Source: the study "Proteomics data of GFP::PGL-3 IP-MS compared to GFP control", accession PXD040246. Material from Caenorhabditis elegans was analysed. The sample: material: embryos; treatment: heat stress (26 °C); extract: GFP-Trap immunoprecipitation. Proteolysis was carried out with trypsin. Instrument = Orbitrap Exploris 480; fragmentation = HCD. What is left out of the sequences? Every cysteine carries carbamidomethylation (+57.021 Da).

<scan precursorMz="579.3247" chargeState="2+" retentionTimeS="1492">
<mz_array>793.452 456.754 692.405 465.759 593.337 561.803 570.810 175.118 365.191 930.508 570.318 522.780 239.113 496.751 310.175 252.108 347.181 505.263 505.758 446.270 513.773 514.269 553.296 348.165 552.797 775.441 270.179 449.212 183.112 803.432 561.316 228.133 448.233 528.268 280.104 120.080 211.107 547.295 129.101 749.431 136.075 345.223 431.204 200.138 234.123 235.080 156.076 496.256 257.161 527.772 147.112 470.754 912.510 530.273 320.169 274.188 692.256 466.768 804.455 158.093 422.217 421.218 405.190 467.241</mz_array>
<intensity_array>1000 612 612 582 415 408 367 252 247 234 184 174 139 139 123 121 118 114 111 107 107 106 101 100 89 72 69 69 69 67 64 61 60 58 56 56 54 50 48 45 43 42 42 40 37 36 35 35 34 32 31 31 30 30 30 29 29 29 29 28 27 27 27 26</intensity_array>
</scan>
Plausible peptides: {"LNHTVFTAVR": "confident"}
Chemical formula: C52H84N16O14
Calculated mass: 1156.6353 Da
Precursor error: -0.4 ppm
Intensity explained: 74%
Bond coverage: 9 of 9
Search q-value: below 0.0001
Precursor neutral mass: 1156.635 Da
Interpreted peaks: 120.080 [Imm-F], 158.093 [y(1)-NH3], 175.118 [y(1)], 200.138 [a(2)], 211.107 [b(2)-NH3], 228.133 [b(2)], 239.113 [int(HT)], 252.108 [int(NH)], 257.161 [y(2)-NH3], 274.188 [y(2)], 345.223 [y(3)], 347.181 [b(3)-H2O], 348.165 [b(3)-NH3], 365.191 [b(3)], 446.270 [y(4)], 448.233 [b(4)-H2O], 449.212 [b(4)-NH3], 456.754 [y(8)-H2O^2], 465.759 [y(8)^2], 513.773 [y(9)-H2O^2], 514.269 [y(9)-NH3^2], 522.780 [y(9)^2], 547.295 [b(5)-H2O], 570.318 [p-H2O^2], 570.810 [p-NH3^2], 593.337 [y(5)], 692.405 [y(6)], 775.441 [y(7)-H2O], 793.452 [y(7)], 930.508 [y(8)]